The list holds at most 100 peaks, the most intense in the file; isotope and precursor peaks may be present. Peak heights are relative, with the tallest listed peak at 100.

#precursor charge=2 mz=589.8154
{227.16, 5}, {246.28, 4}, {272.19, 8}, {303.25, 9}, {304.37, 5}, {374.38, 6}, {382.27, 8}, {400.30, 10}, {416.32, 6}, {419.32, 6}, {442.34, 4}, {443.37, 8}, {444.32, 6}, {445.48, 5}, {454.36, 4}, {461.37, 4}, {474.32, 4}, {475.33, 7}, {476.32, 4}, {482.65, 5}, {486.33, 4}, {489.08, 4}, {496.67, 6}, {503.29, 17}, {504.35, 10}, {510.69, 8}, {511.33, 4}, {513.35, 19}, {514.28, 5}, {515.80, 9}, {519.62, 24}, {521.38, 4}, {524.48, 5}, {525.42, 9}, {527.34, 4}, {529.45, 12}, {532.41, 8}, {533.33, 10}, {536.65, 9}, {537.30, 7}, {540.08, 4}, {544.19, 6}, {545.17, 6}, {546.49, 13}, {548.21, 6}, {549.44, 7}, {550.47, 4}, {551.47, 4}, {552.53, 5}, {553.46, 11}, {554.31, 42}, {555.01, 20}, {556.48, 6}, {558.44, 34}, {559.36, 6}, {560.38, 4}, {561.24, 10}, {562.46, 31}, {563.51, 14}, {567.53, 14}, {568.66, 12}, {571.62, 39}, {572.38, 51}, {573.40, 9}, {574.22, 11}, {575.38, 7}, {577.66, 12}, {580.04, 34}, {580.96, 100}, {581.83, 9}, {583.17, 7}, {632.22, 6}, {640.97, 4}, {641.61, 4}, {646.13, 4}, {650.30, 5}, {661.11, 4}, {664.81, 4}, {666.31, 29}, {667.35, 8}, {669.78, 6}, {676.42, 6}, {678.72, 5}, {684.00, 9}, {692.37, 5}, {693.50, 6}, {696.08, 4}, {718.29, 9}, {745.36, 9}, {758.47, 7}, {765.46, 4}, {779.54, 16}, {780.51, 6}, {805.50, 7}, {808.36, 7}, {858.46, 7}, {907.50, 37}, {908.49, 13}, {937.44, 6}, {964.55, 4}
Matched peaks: 580.96 precursor-H2O^2, 907.50 y7, 666.31 y5, 513.35 b4, 503.29 y4, 779.54 y6, 908.49 y7 M+1, 400.30 b3, 667.35 y5 M+1, 272.19 b2, 382.27 b3-H2O, 805.50 b6, 780.51 y6 M+1, 374.38 y3, 676.42 b5, 514.28 b4 M+1, 246.28 y2
Call: [+57.0215]-LTQLYEQAR [60%]
Measured neutral mass: 1177.616 Da

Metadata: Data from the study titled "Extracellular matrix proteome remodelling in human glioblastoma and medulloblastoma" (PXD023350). The biological material was derived from Homo sapiens. Sample details: material: brain tissue; extract: decellularized extracellular matrix. Digest: trypsin. MS/MS on LTQ Orbitrap Velos, fragmentation by CID. Fragments were measured at unit resolution, so match them within 0.5 m/z.